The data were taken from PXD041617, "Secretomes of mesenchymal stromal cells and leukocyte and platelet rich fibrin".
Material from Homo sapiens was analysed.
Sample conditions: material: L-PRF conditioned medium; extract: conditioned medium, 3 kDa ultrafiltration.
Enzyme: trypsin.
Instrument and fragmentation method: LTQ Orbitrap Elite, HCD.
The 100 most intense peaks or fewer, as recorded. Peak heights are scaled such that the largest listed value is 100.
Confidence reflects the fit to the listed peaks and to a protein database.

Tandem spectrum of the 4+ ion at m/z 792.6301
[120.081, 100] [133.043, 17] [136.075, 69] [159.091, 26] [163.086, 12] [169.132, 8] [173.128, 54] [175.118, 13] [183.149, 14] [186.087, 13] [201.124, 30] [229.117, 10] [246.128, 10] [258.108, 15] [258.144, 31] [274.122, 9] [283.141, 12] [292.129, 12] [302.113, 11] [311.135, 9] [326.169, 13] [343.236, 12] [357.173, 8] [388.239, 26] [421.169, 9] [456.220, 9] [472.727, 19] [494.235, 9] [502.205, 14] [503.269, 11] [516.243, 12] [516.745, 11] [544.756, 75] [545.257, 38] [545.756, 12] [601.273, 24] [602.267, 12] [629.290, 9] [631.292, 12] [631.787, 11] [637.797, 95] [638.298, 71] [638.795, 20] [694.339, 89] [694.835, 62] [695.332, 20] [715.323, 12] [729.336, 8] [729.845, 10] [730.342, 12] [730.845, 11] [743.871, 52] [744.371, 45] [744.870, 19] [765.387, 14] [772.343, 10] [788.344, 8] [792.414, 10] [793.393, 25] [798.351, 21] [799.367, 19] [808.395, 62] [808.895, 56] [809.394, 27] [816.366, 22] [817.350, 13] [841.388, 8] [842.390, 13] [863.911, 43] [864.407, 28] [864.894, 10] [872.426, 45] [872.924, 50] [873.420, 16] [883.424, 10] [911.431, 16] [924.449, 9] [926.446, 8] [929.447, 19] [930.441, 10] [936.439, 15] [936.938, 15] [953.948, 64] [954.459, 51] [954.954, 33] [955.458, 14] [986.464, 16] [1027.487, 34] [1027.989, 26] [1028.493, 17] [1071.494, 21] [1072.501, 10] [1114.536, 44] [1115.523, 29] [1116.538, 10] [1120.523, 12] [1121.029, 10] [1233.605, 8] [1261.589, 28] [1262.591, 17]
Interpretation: [Carbamyl]-FSSHVGGTLGQFYQEVLWGSPAASDDGRR, 35%; alternatively none of these, 65%
Neutral mass: 3166.491 Da
Fragment ions:
imm F	120.081
imm Y	136.075
imm W	159.091
a1+	163.086
y1+	175.118
int(GQ)	186.087
int(EV-CO)	201.124
int(EV)	229.117
int(QE)	258.108
y8+++	283.141
b5-H2O++	292.129
y3+	388.239
int(YQE)	421.169
b9-H2O++	456.220
y9++	472.727
b4+	502.205
y4+	503.269
y10++	516.243
y10++ isotope	516.745
y11++	544.756
y11++ isotope	545.257
y11++ 2nd isotope	545.756
b5+	601.273
y12-NH3++	629.290
b12++	631.292
y12++	637.797
y12++ isotope	638.298
y12++ 2nd isotope	638.795
y13++	694.339
y13++ isotope	694.835
y13++ 2nd isotope	695.332
b7+	715.323
y14++	743.871
y14++ isotope	744.371
y14++ 2nd isotope	744.870
b8-H2O+	798.351
y15++	808.395
y15++ isotope	808.895
y15++ 2nd isotope	809.394
b8+	816.366
b15++	841.388
y16-NH3++	863.911
y16-NH3++ isotope	864.407
y16++	872.426
y16++ isotope	872.924
y16++ 2nd isotope	873.420
b9-H2O+	911.431
y9-H2O+	926.446
b9+	929.447
y17++	953.948
b10+	986.464
y18++	1027.487
y18++ isotope	1027.989
y18++ 2nd isotope	1028.493
y11-NH3+	1071.494
y11-NH3+ isotope	1072.501
b11+	1114.536
a12+	1233.605
b12+	1261.589
b12+ isotope	1262.591